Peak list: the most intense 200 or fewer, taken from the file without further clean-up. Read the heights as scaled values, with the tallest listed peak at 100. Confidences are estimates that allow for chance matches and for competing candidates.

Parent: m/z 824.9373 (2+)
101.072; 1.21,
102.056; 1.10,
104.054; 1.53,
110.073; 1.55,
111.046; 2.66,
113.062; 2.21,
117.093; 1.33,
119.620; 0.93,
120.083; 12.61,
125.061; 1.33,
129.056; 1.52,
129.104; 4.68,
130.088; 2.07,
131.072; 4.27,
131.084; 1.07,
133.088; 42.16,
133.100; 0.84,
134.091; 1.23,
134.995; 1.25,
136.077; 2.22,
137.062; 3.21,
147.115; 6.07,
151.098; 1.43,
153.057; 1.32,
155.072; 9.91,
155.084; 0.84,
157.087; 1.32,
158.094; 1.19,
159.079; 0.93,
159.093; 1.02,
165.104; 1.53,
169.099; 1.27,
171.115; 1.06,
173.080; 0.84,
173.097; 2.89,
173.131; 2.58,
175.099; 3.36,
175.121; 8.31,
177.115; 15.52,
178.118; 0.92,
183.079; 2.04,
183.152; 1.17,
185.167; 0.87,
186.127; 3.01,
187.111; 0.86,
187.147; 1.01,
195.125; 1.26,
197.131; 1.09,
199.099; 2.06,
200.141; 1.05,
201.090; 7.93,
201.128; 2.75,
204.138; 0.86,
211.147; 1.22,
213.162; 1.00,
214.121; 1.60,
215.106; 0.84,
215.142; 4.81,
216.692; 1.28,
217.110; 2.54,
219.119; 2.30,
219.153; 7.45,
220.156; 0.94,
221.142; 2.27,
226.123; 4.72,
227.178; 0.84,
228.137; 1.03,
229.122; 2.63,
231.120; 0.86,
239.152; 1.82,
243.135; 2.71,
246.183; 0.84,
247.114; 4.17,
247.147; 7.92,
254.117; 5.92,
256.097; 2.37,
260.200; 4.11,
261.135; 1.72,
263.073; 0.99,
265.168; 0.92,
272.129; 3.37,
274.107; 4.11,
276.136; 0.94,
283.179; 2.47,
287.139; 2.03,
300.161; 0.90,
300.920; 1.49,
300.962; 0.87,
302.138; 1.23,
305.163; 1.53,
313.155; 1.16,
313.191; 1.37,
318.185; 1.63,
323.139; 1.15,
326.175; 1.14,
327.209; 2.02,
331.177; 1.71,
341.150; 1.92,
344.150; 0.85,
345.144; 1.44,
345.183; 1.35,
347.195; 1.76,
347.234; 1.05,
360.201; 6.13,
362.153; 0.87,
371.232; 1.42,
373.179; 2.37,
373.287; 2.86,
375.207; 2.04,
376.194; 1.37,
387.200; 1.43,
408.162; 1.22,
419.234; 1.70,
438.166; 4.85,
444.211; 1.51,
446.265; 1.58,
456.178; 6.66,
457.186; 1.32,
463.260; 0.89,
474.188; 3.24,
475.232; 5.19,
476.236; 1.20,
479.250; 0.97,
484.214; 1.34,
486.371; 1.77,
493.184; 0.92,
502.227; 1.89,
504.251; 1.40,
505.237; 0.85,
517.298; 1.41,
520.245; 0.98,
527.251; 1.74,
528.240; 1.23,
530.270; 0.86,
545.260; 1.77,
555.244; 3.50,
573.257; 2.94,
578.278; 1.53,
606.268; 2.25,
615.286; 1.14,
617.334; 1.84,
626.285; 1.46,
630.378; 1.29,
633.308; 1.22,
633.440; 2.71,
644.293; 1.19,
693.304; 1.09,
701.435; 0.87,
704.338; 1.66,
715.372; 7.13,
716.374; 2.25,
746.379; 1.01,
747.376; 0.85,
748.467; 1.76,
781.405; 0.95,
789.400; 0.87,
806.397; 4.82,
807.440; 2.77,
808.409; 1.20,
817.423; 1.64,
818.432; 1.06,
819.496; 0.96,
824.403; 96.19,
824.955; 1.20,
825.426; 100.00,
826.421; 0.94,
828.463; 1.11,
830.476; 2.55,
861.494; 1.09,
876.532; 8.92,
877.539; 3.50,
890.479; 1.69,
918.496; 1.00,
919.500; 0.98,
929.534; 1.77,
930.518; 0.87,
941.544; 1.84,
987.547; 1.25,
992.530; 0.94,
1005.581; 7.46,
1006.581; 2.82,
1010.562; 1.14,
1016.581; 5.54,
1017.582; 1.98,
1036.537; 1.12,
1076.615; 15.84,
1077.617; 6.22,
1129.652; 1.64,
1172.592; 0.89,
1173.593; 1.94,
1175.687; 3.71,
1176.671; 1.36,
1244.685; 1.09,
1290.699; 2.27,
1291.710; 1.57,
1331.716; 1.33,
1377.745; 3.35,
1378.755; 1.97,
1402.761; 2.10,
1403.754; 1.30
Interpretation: EAASDVAEGADFLIIK, 99%
Modifications: none
Theoretical neutral mass: 1647.8356 Da
Intensity explained: 22%
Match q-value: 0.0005
Protein: Delta-aminolevulinic acid dehydratase (hemB, A0A291KIZ4)
Location: 238-253
Taxon: Brochothrix thermosphacta
Neutral mass: 1647.860 Da
Identified fragments: y1+ (147.12) | y2+ (260.20) | y3+ (373.29) | y4+ (486.37) | y5+ (633.44) | y6+ (748.47) | y7+ (819.50) | y8+ (876.53) | y9+ (1005.58) | y10+ (1076.62) | y11+ (1175.69) | y12+ (1290.70) | y13+ (1377.75) | b2+ (201.09) | b3+ (272.13) | b5+ (474.19) | b6+ (573.26) | b7+ (644.29) | y1-H2O+ (129.10) | y1-NH3+ (130.09) | y9-H2O+ (987.55) | b2-H2O+ (183.08) | b3-H2O+ (254.12) | b4-H2O+ (341.15) | b5-H2O+ (456.18) | b6-H2O+ (555.24) | b7-H2O+ (626.29) | a1+ (102.06) | a2+ (173.10) | int. ASD-H2O (256.10) | int. ASD (274.11) | int. VAE (300.16) | int. SDV (302.14) | int. AASD (345.14) | int. ASDV (373.18) | int. DFL (376.19) | imm F (120.08) | y8+ isotope (877.54) | y9+ isotope (1006.58) | y10+ isotope (1077.62) | y12+ isotope (1291.71) | y13+ isotope (1378.76)

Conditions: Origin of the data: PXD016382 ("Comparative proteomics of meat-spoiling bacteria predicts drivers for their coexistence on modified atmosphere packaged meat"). Conditions of this sample: material: bacterial cells; medium: meat simulation medium; time: exponential growth phase. Digestion: trypsin. How were the spectra acquired? On Q Exactive HF-X, using HCD.